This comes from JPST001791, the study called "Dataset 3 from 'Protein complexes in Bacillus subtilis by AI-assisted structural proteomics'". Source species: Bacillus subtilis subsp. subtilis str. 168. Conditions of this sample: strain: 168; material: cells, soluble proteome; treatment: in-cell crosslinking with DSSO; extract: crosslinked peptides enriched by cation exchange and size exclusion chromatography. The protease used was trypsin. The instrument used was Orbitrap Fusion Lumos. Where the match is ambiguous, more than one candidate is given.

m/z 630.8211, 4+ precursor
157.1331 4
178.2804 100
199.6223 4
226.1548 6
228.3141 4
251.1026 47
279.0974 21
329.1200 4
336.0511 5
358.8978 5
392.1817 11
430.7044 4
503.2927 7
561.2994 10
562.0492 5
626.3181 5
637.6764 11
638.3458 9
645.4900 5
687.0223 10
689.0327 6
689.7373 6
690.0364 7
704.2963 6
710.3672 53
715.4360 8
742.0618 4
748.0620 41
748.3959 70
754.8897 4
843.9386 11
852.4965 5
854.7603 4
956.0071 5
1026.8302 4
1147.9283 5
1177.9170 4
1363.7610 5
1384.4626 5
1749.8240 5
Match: DYIAM[+15.9949]PKPNMYQSLHTTVIGPK (confidence 0.45); DYIAMPKPNM[+15.9949]YQSLHTTVIGPK (confidence 0.10); something else (confidence 0.45)
Too few site-determining ions to place the modification firmly.
Assignments (first sequence): {"y2-H2O": 226.15, "a2": 251.10, "b2": 279.10, "b3": 392.18, "y20^4+": 561.30, "p-H2O^4+": 626.32, "y17^3+": 637.68, "y19^3+": 710.37, "y7": 715.44, "y20^3+": 748.06, "y20^3+ 13C": 748.40, "y8": 852.50, "y17^2+": 956.01}